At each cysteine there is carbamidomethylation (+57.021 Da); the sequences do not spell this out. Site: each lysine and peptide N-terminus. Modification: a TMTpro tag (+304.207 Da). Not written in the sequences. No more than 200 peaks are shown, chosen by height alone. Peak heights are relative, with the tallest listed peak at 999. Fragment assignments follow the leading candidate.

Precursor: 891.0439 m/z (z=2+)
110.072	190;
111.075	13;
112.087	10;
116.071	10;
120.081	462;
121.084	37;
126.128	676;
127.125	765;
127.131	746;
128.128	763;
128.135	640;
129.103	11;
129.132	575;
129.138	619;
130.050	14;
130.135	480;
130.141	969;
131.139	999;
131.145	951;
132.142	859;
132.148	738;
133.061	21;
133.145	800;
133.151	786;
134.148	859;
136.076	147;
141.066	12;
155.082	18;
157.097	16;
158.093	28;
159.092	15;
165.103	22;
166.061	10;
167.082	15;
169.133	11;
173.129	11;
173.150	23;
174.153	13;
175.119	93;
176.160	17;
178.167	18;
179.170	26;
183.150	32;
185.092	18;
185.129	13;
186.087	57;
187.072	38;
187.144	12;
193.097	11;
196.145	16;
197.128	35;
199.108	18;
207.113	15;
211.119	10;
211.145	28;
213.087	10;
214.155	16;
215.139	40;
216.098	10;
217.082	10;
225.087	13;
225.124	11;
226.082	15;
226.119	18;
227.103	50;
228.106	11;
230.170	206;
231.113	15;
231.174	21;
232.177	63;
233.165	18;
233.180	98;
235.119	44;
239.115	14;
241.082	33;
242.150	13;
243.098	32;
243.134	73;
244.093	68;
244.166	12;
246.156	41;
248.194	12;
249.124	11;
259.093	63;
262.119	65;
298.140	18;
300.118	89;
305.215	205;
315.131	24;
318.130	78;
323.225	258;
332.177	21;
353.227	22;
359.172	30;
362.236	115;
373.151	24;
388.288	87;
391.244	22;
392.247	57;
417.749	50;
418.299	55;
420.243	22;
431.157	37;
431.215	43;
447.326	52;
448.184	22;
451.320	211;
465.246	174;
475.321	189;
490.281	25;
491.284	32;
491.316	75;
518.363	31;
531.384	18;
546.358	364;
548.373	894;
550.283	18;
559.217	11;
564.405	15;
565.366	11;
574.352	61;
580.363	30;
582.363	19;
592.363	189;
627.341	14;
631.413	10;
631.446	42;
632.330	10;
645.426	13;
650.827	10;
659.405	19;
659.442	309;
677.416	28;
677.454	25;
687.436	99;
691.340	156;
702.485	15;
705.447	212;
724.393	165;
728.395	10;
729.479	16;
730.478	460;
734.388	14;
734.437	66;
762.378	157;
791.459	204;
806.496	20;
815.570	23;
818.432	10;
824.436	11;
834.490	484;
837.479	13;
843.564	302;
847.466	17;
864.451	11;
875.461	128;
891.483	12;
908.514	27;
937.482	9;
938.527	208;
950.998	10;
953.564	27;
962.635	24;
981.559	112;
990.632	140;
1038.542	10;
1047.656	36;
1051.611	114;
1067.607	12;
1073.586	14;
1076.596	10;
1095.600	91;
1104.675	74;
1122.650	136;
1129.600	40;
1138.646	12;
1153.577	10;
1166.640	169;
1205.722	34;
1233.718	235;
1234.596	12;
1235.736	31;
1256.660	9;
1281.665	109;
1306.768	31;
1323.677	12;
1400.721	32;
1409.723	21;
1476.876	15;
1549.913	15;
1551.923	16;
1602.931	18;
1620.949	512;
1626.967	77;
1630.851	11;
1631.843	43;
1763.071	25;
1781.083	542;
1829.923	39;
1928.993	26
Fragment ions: 451.320 is y1; 548.373 is y2; 677.416 is y3; 734.437 is y4; 791.459 is y5; 938.527 is y6; 1051.611 is y7; 1122.650 is y8; 1235.736 is y9; 1306.768 is y10; 362.236 is b1; 475.321 is b2; 546.358 is b3; 659.442 is b4; 730.478 is b5; 843.564 is b6; 990.632 is b7; 1047.656 is b8; 1104.675 is b9; 1233.718 is b10; 659.405 is y3-H2O; 447.326 is a2; 518.363 is a3; 631.446 is a4; 702.485 is a5; 815.570 is a6; 962.635 is a7; 1205.722 is a10; 1781.083 is precursor; 185.129 is int(LA); 187.072 is int(GE); 199.108 is int(EP-CO); 226.082 is int(GGE-H2O); 227.103 is int(EP); 244.093 is int(GGE); 262.119 is int(FGG); 120.081 is Imm-F; 305.215 is whole tag; 126.128 is reporter; 127.125 is reporter; 127.131 is reporter; 128.128 is reporter; 128.135 is reporter; 129.132 is reporter; 129.138 is reporter; 130.135 is reporter; 130.141 is reporter; 131.139 is reporter; 131.145 is reporter; 132.142 is reporter; 132.148 is reporter; 133.145 is reporter; 133.151 is reporter; 134.148 is reporter; 121.084 is Imm-F 13C; 228.106 is int(EP) 13C
What it could be:
1. GLALALFGGEPK	almost certain, 99%
PTMs: only the fixed ones
Mass error: -0.6 ppm
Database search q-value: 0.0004
Protein match: DNA replication licensing factor MCM2 (MCM2, A0A9F2R5G1)

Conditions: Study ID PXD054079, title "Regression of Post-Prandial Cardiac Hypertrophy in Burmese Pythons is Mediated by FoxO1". Sampled organism(s): Python bivittatus. Sample details: material: heart ventricle tissue; mixed: pooled feeding timepoints (TMT multiplex). The proteins were cleaved with trypsin. For these measurements the instrument was Q Exactive HF-X. The software merged each recognised isotope cluster into one peak at charge 1.